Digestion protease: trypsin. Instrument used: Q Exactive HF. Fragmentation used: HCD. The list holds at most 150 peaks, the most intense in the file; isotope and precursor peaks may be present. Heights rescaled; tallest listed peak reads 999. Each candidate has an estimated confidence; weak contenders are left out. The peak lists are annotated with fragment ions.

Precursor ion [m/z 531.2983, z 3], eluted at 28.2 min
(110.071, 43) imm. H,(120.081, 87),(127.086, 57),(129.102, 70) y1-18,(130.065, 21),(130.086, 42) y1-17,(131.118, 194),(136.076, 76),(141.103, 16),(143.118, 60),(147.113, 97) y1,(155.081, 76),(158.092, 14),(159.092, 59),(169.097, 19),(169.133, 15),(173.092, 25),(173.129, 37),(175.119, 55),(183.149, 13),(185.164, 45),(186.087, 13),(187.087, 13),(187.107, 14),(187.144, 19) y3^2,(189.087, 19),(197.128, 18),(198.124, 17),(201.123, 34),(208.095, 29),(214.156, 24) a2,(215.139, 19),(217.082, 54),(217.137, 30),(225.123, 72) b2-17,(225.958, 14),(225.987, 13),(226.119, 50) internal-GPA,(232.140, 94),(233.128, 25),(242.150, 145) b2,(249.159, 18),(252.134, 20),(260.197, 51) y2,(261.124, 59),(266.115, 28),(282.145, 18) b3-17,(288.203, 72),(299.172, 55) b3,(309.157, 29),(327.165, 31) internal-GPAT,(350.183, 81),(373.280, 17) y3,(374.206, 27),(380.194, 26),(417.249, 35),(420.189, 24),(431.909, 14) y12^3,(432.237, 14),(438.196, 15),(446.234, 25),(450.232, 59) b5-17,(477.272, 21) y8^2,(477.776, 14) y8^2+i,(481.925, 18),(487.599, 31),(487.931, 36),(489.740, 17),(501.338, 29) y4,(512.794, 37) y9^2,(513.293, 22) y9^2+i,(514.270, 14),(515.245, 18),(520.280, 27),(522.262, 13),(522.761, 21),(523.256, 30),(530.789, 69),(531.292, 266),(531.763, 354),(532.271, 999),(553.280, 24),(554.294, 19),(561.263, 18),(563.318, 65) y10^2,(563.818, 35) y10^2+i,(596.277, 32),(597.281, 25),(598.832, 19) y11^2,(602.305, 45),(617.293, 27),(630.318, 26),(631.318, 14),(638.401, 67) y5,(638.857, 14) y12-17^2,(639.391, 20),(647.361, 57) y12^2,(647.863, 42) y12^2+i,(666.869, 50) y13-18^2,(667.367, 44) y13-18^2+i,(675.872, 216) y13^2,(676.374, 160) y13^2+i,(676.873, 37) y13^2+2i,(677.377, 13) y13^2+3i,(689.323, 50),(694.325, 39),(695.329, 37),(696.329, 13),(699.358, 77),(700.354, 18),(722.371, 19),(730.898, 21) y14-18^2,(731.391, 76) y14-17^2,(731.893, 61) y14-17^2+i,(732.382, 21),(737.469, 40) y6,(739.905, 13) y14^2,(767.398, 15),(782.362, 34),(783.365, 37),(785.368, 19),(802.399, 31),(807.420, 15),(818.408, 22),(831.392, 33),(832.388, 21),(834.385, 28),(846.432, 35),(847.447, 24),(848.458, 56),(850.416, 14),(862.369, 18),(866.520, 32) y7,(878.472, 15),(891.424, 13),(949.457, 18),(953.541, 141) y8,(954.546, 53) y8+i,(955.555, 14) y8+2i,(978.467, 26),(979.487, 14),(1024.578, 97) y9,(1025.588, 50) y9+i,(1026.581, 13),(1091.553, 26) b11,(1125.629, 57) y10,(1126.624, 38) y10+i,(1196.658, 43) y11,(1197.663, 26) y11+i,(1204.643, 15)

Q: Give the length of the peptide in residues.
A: 15 residues long.

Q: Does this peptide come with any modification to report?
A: None.

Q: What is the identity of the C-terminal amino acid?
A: Lysine [K].

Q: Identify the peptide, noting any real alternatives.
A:
#1 LQGPATASEVHQILK (high, 99%)